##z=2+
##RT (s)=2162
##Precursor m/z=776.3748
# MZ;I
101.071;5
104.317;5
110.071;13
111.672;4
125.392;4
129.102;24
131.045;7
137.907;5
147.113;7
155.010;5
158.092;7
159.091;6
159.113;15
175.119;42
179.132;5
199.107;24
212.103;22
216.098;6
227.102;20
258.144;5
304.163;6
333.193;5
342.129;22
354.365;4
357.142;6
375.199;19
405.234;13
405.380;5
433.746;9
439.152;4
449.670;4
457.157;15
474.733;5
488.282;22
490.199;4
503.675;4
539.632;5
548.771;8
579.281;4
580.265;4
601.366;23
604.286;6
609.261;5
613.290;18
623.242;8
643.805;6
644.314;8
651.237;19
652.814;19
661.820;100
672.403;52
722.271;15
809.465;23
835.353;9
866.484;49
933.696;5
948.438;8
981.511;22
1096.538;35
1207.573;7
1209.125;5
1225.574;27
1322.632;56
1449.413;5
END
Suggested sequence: (carb)-SVPEDDGHALLAER
Estimated confidence: almost certain, 99%
Other candidates: n/a
PTMs: carbamylation on the N-terminus
Elemental formula: C64H102N20O25
Calculated monoisotopic mass: 1550.7325 Da
Observed mass: 1550.735 Da
Interpreted peaks: immonium H = 110.07; b1 = 131.05; y1-NH3 = 158.09; y1 = 175.12; internal PE-CO = 199.11; b2-H2O = 212.10; internal PE = 227.10; y2 = 304.16; internal PED = 342.13; y3 = 375.20; y7++ = 405.23; y8++ = 433.75; internal PEDD = 457.16; y4 = 488.28; y10++ = 548.77; y5 = 601.37; y11-H2O++ = 604.29; y11++ = 613.29; internal PEDDGH = 651.24; y12-H2O++ = 652.81; y12++ = 661.82; y6 = 672.40; y7 = 809.47; y8 = 866.48; y9 = 981.51; y10 = 1096.54; y11-H2O = 1207.57; y11 = 1225.57; y12 = 1322.63

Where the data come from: The sample was sourced from Homo sapiens. The sample: clinical group: histologically normal; time: adult; material: adrenal gland; extract: basic reversed-phase peptide fractionation; method: basic reversed-phase fractionation, LTQ Orbitrap Velos; fraction: 28. The proteins were cleaved with trypsin. The method of fragmentation was HCD.